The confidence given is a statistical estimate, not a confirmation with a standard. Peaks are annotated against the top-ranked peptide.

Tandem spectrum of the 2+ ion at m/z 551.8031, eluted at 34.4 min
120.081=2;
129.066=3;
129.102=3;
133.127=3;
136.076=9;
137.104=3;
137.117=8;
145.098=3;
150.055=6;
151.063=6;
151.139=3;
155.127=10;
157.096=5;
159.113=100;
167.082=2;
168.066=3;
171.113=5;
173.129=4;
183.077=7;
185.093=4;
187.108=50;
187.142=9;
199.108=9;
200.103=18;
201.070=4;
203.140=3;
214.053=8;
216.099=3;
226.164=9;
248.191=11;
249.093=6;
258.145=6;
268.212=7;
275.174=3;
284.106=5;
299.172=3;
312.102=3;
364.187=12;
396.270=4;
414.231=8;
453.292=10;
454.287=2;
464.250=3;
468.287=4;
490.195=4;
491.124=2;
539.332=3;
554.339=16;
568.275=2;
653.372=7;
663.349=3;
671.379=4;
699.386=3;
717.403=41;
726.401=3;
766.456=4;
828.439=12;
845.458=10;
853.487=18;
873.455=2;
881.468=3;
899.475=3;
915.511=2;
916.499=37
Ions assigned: 155.127 y(1), 226.164 y(2), 396.270 y(4), 453.292 y(5), 554.339 y(6), 717.403 y(7), 845.458 y(8), 916.499 y(9), 187.108 b(2), 258.145 b(3), 137.117 y(1)-18, 699.386 y(7)-18, 828.439 y(8)-17, 414.231 y(8)-18^2, 899.475 y(9)-17, 159.113 a(2), 171.113 internal VA, 200.103 internal AQ, 216.099 internal TGG, 299.172 internal VAQ, 136.076 Y immonium
Top hit: SVAQYTGGIAK[+8.0142]
Confidence: 99%
Elemental formula: C42[13C]6H79N11[15N]2O16
Calculated mass: 1101.5910 Da
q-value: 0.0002

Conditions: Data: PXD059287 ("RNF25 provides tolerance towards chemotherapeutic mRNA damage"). The material is from Homo sapiens. The sample: strain: HAP1; material: cells; dose: 5 µM; time: 4 hours; extract: diGly (ubiquitin remnant) peptide enrichment. Digestion of the proteins employed trypsin. Fragmentation by HCD; spectra measured on Q Exactive Plus.